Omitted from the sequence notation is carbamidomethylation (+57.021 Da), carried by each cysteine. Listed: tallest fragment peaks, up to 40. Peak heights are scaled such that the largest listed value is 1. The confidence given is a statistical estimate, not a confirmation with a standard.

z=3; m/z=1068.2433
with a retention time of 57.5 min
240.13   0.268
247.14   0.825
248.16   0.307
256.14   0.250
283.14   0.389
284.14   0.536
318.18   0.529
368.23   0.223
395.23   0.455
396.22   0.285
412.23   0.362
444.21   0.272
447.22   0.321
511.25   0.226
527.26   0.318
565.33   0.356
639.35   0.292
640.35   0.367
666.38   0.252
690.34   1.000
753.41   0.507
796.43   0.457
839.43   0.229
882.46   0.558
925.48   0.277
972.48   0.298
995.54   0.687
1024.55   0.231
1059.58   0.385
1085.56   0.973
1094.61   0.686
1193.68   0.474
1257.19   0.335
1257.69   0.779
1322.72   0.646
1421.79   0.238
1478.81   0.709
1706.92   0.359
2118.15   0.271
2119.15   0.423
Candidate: VFAEKDPANIPWKDLGVEVVIESTGLFTK
Estimated confidence: very high
Mods: none | Theoretical neutral mass: 3201.6962 Da | Bond coverage: 19 of 28 | Source protein: Glyceraldehyde-3-phosphate dehydrogenase (gap, B5Y8H9) | Species: Coprothermobacter proteolyticus | Observed mass: 3201.708 Da | Residues whose order the peaks leave open: V1-F2, K5-D6, P7-N9, P11-K13, D14-L15, G25-L26, T28-K29
Peak labels: b6 (690.34) | b10 (1085.56) | b2 (247.14) | y23(2+) 13C (1257.69) | y14 (1478.81) | y9 (995.54) | y10 (1094.61) | y12 (1322.72) | y8 (882.46) | internal-PW (284.14) | b3 (318.18) | y7 (753.41) | y11 (1193.68) | y3 (395.23) | y19 13C (2119.15) | internal-PAN (283.14) | y19(2+) (1059.58) | internal-PWKDL (640.35) | internal-PWK (412.23) | y16 (1706.92) | y5 (565.33) | y23(2+) (1257.19) | b4 (447.22) | internal-PWKD (527.26) | y2 (248.16) | b9 (972.48) | internal-PANI (396.22) | internal-AEKD (444.21) | y19 (2118.15) | y6 (666.38) | internal-PW-28 (256.14) | y13 (1421.79)

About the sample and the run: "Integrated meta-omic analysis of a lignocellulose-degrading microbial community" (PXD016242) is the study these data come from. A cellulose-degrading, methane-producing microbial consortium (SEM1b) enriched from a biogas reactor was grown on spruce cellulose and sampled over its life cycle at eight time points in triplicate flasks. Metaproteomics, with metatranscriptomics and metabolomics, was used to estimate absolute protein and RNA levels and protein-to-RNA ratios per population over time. Protease used: trypsin. The mass spectrometer used was Q Exactive, with HCD as the fragmentation method.